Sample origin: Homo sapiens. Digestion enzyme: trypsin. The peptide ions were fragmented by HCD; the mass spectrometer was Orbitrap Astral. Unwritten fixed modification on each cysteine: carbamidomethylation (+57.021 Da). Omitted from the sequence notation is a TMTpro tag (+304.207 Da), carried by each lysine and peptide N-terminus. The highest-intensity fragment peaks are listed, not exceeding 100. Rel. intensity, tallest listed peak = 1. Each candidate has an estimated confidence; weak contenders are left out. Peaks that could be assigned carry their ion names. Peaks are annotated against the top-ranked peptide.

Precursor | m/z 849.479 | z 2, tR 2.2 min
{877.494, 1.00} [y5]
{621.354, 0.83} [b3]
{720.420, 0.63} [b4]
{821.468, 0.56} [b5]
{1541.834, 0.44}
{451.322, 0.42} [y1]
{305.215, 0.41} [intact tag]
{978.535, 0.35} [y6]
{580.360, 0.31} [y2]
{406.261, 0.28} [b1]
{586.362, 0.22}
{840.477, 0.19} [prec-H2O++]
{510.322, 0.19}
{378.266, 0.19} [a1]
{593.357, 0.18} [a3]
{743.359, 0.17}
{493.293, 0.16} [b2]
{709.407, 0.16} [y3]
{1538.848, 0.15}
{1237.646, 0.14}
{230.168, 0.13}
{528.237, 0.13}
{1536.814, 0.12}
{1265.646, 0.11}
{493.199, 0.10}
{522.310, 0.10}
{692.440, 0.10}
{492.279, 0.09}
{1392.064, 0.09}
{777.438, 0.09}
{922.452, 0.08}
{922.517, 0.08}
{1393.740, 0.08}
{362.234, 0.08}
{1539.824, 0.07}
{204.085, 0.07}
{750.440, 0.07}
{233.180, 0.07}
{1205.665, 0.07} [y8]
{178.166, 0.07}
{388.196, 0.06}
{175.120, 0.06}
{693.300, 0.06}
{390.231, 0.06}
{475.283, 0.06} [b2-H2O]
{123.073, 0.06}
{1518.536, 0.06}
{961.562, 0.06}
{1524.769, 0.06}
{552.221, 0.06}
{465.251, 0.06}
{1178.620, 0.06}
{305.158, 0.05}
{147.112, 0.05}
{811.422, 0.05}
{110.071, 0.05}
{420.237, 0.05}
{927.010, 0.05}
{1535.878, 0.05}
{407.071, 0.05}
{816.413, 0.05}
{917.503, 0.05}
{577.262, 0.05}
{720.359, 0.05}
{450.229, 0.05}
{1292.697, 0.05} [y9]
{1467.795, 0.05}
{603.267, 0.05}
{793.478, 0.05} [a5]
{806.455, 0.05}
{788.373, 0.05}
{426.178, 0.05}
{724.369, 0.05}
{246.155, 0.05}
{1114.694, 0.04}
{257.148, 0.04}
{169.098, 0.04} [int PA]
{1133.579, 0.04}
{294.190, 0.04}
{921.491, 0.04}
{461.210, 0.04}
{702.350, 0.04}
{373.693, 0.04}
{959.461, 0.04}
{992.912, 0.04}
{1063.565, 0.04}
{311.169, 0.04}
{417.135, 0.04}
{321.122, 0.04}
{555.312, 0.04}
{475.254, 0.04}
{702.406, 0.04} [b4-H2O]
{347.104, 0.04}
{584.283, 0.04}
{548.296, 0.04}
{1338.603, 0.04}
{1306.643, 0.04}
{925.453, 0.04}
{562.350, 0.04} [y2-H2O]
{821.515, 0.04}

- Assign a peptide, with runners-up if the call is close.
  TSQVTPAEEK [very high]

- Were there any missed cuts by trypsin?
  There are none.

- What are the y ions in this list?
  y1, y2, y3, y5, y6, y8 and y9.

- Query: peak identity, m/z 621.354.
  The signal at m/z 621.354 corresponds to b3, namely the first 3 residues (TSQ), charge 1+.